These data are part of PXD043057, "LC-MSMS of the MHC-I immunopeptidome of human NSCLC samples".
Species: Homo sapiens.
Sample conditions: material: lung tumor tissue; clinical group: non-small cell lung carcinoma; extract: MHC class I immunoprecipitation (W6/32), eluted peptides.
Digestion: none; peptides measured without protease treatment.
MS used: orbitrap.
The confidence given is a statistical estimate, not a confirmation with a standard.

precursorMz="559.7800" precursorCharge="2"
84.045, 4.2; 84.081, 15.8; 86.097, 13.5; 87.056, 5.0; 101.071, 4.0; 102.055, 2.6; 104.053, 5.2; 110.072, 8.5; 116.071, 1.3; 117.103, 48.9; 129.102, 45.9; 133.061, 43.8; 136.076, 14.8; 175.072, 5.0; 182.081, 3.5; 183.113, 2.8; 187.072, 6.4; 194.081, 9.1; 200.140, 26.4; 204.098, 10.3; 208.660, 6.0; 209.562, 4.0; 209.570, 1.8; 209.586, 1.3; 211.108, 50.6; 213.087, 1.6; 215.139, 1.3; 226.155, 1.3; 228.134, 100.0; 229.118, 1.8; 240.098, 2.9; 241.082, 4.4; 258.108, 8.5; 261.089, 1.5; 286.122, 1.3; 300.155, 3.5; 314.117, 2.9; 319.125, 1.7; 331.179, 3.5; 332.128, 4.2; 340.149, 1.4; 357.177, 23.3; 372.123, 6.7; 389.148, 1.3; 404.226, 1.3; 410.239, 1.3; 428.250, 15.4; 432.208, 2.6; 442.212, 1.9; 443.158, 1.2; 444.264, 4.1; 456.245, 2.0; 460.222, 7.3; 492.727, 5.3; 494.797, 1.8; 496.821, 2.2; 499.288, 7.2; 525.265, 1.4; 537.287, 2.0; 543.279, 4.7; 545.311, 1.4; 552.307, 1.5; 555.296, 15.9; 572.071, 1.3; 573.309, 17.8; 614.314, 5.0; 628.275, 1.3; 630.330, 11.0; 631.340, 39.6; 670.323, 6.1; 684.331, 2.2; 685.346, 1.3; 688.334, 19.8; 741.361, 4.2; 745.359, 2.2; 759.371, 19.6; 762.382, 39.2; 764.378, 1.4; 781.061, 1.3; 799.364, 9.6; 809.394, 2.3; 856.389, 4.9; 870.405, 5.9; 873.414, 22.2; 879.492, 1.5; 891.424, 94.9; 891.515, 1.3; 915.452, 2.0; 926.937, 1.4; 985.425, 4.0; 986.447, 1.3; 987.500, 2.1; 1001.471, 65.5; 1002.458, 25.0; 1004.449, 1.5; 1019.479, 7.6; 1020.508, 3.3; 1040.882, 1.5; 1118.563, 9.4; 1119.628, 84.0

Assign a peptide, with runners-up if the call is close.
VQEMAKLDAN [0.99]

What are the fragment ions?
imm. E-H2O	84.045
imm. K-NH3	84.081
imm. L/I	86.097
imm. N	87.056
imm. Q	101.071
imm. E	102.055
imm. M	104.053
y1	133.061
y2-NH3	187.072
a2	200.140
y2	204.098
b2-NH3	211.108
b2	228.134
internal-LD	229.118
internal-QE-H2O	240.098
internal-QE	258.108
internal-EM	261.089
internal-LDA	300.155
internal-EMA-H2O	314.117
y3	319.125
internal-MAK	331.179
internal-EMA	332.128
b3-NH3	340.149
b3	357.177
internal-QEM	389.148
internal-AKLD	428.250
y4	432.208
internal-MAKL	444.264
internal-EMAK	460.222
y5-NH3	543.279
y6-NH3	614.314
y6	631.340
b6-NH3	670.323
y7-NH3	745.359
y7	762.382
y8-H2O	873.414
y8	891.424
b8	915.452
y9-H2O	1001.471
y9-NH3	1002.458
y9	1019.479

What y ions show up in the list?
y1, y2, y3, y4, y6, y7, y8 and y9.